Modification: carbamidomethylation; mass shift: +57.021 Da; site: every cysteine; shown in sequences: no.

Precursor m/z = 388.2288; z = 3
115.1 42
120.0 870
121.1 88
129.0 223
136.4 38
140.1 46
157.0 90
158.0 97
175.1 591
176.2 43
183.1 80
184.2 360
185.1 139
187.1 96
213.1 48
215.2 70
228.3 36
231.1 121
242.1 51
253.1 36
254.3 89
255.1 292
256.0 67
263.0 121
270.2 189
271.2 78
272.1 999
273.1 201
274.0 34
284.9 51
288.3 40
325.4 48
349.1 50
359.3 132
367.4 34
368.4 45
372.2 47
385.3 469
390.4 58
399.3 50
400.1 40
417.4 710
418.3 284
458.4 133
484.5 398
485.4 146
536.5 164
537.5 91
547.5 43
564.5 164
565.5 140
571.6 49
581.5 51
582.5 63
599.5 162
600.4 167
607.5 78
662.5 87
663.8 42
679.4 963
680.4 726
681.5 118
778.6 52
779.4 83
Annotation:
y1 +R	175.1
y2 +P	272.1
y3 +I	385.3
y4 +V	484.5
y5 +D	599.5
b2 +RL	270.2
b3 +F	417.4
b4 +F	564.5
b5 +D	679.4
b6 +V	778.6
y2-NH3	255.1
b3-H2O	399.3
a1	129.0
immonium F	120.0
y4 iso1	485.4
Top candidate: RLFFDVIPR
Match confidence: secure, 99%
Modified residues: none
Chemical formula: C56H87N15O12
Calculated monoisotopic mass: 1161.6659 Da
Intensity explained: 56%
Bonds covered: 7 of 8
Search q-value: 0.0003
Protein's organism: Methylorubrum extorquens
Observed mass: 1161.665 Da
Residues the ladder does not order: R1-L2

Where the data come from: The sample comes from Methylorubrum extorquens PA1. Sample details: strain: PA1; material: bacterial cells. The protein sample was treated with trypsin for digestion. The mass spectrometer used was Orbitrap Fusion, with HCD as the fragmentation method. The fragment scans are low resolution (about ±0.5 m/z).